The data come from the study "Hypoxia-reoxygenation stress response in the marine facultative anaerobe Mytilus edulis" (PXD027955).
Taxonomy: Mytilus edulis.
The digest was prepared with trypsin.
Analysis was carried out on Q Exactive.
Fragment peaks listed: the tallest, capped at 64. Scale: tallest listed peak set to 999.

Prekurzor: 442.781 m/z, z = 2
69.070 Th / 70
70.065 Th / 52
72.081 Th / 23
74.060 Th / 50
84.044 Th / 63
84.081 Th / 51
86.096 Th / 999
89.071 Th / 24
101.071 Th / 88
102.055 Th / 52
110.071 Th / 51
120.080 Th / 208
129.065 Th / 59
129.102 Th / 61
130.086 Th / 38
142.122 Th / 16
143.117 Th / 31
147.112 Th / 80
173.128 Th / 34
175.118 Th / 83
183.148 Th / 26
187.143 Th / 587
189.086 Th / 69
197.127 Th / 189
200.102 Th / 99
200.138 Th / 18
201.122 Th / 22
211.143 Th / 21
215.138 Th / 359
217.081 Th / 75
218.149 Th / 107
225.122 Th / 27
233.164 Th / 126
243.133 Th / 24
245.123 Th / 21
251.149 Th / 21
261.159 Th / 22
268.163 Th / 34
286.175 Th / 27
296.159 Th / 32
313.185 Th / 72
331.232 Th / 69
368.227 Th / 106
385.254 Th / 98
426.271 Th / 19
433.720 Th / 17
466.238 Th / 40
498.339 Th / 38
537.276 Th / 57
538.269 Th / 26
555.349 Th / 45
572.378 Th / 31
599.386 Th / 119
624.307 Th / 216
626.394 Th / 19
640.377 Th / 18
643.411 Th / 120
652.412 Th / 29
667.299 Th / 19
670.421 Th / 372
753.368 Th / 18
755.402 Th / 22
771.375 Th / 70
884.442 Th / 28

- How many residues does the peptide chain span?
  Residue count: 8.

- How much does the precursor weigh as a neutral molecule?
  883.547 Da, from (m/z − 1.00728) × 2.

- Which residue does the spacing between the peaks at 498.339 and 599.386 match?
  Delta = 101.047; match: threonine (T) (residue mass 101.048).

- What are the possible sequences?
  #1 TLATIPIR, 99%

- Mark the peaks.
  P immonium = 70.065; a1 = 74.060; L/I immonium = 86.096; y1 = 175.118; internal-IP-CO = 183.148; a2 = 187.143; b2-H2O = 197.127; internal-IP = 211.143; b2 = 215.138; b3-H2O = 268.163; b3 = 286.175; y3-NH3 = 368.227; y3 = 385.254; y4 = 498.339; y5 = 599.386; y6-H2O = 652.412; y6 = 670.421

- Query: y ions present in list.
  y1, y3, y4, y5 and y6.

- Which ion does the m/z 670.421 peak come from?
  The signal at m/z 670.421 corresponds to y6, namely the last 6 residues (ATIPIR), charge 1+.